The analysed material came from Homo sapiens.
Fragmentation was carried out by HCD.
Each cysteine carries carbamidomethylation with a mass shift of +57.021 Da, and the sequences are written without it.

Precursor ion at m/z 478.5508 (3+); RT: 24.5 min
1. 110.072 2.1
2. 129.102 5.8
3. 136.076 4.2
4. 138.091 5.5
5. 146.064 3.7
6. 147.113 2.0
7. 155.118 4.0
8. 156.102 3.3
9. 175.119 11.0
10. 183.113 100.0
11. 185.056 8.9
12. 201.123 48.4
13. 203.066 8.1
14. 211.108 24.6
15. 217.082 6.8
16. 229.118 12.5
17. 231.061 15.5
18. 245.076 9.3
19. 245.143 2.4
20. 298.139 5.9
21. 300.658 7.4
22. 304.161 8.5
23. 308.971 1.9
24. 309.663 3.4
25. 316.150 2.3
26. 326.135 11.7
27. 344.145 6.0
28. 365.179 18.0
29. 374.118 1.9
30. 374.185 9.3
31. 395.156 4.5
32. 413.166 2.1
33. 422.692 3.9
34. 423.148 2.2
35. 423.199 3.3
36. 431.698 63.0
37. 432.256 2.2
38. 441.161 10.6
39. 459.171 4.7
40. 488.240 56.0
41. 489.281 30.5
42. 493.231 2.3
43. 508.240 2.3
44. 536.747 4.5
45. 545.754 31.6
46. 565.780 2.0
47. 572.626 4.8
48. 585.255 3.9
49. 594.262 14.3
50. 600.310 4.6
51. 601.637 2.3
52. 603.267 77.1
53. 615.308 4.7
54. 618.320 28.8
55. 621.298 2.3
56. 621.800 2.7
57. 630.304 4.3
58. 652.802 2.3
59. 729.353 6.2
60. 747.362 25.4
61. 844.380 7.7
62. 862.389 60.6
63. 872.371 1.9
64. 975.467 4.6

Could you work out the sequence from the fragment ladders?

The precursor ion (m/z 478.5508, charge 3+) has a neutral mass of 1432.631 Da.

y series, C-terminal end first, starting from the mass of water plus a proton (19.018):
y1 175.119: +156.101 = R
y2 304.161: +129.042 = E
y3 432.256: +128.095 = K
y4 489.281: +57.025 = G
y5 618.320: +129.039 = E
y6 747.362: +129.042 = E
y7 862.389: +115.027 = D
y8 975.467: +113.078 = L/I
Last y ion to whole peptide (MH+): 458.17 = a gap of unknown composition

b ions in order from the N-terminus, measured from a proton (1.007):
b2 229.118: +228.111 = a gap that fits D + L/I, or E + V, or M + P (order open)
b3 344.145: +115.027 = D
b4 459.171: +115.026 = D

Sequence with mass gaps: [228.111 Da]DDLDEEGKER. Mass does not tell L from I, so L stands for either.

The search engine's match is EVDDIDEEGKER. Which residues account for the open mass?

EV weighs 228.111, for the gap of 228.111.
The whole peptide comes to 1432.632 Da, against 1432.631 measured.

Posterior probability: 0.99
Peak assignments: 175.12: y1, 304.16: y2, 432.26: y3, 489.28: y4, 245.14: y4^2+, 618.32: y5, 309.66: y5^2+, 747.36: y6, 374.19: y6^2+, 862.39: y7, 431.70: y7^2+, 975.47: y8, 488.24: y8^2+, 545.75: y9^2+, 603.27: y10^2+, 652.80: y11^2+, 229.12: b2, 344.15: b3, 459.17: b4, 600.31: y5-H2O, 300.66: y5-H2O^2+, 729.35: y6-H2O, 365.18: y6-H2O^2+, 844.38: y7-H2O, 422.69: y7-H2O^2+, 536.75: y9-H2O^2+, 594.26: y10-H2O^2+, 211.11: b2-H2O, 326.14: b3-H2O, 441.16: b4-H2O, 201.12: a2, 316.15: a3, 203.07: internal DD-CO, 217.08: internal DE-CO, 231.06: internal DD, 245.08: internal DE, 374.12: internal DEE